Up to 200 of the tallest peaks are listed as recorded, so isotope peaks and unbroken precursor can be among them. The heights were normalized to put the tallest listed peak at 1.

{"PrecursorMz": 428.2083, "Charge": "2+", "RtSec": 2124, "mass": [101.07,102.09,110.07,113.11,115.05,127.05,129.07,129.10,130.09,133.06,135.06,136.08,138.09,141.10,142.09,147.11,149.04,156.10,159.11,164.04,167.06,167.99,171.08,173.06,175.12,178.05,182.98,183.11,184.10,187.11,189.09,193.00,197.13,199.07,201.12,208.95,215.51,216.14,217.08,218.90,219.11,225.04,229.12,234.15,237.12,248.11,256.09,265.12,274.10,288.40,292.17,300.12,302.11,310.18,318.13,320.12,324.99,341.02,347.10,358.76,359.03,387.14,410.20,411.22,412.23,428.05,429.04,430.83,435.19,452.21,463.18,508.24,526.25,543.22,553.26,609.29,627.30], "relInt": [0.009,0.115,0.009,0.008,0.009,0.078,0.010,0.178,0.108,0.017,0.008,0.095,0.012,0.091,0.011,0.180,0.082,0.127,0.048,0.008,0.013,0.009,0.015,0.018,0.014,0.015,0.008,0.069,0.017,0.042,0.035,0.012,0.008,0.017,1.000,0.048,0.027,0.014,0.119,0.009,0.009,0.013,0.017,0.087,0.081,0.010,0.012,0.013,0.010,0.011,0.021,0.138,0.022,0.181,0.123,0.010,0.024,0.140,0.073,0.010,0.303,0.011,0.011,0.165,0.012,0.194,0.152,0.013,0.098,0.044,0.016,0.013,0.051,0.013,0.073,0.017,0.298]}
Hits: {"DITDTYK": "98%"}
Modifications: none
Theoretical neutral mass: 854.4022 Da
Explained intensity: 55%
Backbone bonds with an ion: 5 of 6
Measured neutral mass: 854.402 Da
Order not fixed by the main ion series: D1-I2
Peak assignments:
| m/z | ion |
|---|---|
| 129.10 | y1-H2O |
| 130.09 | y1-NH3 |
| 136.08 | imm. Y |
| 147.11 | y1 |
| 189.09 | TD-CO internal |
| 199.07 | TD-H2O internal |
| 201.12 | a2 |
| 217.08 | TD internal |
| 229.12 | b2 |
| 237.12 | TY-CO internal |
| 265.12 | TY internal |
| 292.17 | y2-H2O |
| 300.12 | TDT-H2O internal |
| 310.18 | y2 |
| 318.13 | TDT internal |
| 411.22 | y3 |
| 412.23 | y3 13C |
| 508.24 | y4-H2O |
| 526.25 | y4 |
| 609.29 | y5-H2O |
| 627.30 | y5 |

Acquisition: Proteins were digested with trypsin. Analysis was carried out on Q Exactive HF.